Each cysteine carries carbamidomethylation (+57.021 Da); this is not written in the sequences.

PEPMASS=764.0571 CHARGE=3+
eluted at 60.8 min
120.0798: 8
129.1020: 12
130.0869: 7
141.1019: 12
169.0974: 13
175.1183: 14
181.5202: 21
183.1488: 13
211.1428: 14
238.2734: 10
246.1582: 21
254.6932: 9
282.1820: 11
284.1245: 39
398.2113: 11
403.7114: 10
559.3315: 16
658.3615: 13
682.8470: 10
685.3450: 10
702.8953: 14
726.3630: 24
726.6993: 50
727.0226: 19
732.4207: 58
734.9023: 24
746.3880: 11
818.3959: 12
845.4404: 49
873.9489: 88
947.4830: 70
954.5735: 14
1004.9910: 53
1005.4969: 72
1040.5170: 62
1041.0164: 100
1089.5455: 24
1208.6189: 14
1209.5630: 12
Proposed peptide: LPADFGPEVRPHGVSGDLAEAR
Match confidence: probable, 90%
Also possible: none close
Mods: none; Precursor mass error: -0.3 ppm; Bond coverage: 11 of 21; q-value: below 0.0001; Organism: Toxoplasma gondii; Order not shown by the fragments: P7-V9, P11-V14, S15-E20
Assigned peaks: 175.12: y1, 246.16: y2, 818.40: y8, 1208.62: y12, 682.85: y13++, 845.44: y16++, 873.95: y17++, 947.48: y18++, 1004.99: y19++, 1040.52: y20++, 726.36: y21+++, 211.14: b2, 282.18: b3, 183.15: a2, 141.10: internal PA-CO, 169.10: internal PA, 284.12: internal PAD, 120.08: F immonium, 726.70: y21+++ isotope, 1005.50: y19++ isotope, 1041.02: y20++ isotope

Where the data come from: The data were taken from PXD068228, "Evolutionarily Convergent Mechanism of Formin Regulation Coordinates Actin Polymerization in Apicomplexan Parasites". Organism: Toxoplasma gondii ME49. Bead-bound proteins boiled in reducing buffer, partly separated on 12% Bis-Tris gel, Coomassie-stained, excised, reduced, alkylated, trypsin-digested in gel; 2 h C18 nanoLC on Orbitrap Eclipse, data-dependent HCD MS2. Conditions of this sample: strain: ME49; extract: in-gel tryptic digest. Proteins were proteolysed with trypsin. Source instrument: Orbitrap Eclipse.